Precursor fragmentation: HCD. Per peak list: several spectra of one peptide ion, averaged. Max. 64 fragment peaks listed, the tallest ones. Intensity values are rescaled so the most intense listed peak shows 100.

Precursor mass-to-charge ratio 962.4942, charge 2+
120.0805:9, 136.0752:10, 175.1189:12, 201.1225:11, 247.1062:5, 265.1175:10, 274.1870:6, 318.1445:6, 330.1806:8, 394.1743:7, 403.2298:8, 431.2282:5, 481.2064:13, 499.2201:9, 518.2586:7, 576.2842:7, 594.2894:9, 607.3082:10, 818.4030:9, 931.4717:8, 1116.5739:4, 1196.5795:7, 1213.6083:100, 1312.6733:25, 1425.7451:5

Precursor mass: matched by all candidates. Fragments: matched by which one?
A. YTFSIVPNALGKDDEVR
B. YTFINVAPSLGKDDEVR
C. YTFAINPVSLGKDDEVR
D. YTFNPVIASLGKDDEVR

Selected: A, YTFSIVPNALGKDDEVR. Ion matches (b and y): 13 for A, 7 for B, 7 for C and 7 for D.

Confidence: 0.99
Interpreted peaks: 175.1189 y1 +R | 274.1870 y2 +V | 403.2298 y3 +E | 518.2586 y4 +D | 818.4030 y7 +GKD | 931.4717 y8 +L | 1116.5739 y10 +NA | 1213.6083 y11 +P | 607.3082 y11++ | 1312.6733 y12 +V | 1425.7451 y13 +I | 265.1175 b2 +YT | 499.2201 b4 +FS | 1196.5795 y11-NH3 | 247.1062 b2-H2O | 394.1743 b3-H2O | 481.2064 b4-H2O | 594.2894 b5-H2O | 201.1225 int SI | 120.0805 imm(F) | 136.0752 imm(Y)